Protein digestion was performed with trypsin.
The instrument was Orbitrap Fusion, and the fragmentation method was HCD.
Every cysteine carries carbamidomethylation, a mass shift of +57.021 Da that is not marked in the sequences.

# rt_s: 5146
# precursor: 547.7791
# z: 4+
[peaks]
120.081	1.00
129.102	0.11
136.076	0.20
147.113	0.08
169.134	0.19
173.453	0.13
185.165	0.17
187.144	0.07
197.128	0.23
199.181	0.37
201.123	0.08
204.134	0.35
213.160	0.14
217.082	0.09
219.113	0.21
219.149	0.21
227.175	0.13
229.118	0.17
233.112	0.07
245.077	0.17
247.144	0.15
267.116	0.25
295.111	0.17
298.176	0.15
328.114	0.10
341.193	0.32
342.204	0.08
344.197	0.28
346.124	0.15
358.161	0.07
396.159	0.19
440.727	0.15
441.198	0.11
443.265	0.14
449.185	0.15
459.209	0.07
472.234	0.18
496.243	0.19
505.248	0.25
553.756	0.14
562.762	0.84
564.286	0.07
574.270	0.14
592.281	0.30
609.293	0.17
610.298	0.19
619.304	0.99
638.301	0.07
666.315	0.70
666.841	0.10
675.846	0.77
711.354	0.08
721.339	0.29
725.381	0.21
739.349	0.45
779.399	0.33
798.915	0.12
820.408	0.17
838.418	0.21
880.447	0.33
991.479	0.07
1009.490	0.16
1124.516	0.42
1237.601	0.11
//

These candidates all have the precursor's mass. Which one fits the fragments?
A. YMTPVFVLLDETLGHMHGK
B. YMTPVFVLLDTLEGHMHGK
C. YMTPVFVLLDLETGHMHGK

YMTPVFVLLDETLGHMHGK, labeled A. Matched ions (b and y): 23 for A, 20 for B and 20 for C.

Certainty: very high
What each peak is:
120.081  immonium F
129.102  y1-18
136.076  immonium Y
147.113  y1
169.134  int. PV-28
185.165  int. VL-28
197.128  int. PV
199.181  int. LL-28
201.123  int. LD-28
204.134  y2
213.160  int. VL
217.082  int. DE-28
219.149  int. VF-28
227.175  int. LL
229.118  int. LD
245.077  int. DE
247.144  int. VF
267.116  a2
295.111  b2
298.176  int. TPV
328.114  int. DET-18
341.193  y3
342.204  int. LLD
344.197  int. PVF
346.124  int. DET
358.161  int. LDE
396.159  b3
440.727  y8^2
443.265  int. PVFV
459.209  int. LDET
472.234  y4
496.243  y9-18^2
505.248  y9^2
553.756  y10-18^2
562.762  y10^2
564.286  a5
574.270  b5-18
592.281  b5
609.293  y5
610.298  y11-18^2
619.304  y11^2
666.315  y6
666.841  y12-18^2
675.846  y12^2
711.354  a6
721.339  b6-18
725.381  y13^2
739.349  b6
779.399  y7
798.915  y14^2
820.408  b7-18
838.418  b7
880.447  y8
991.479  y9-18
1009.490  y9
1124.516  y10
1237.601  y11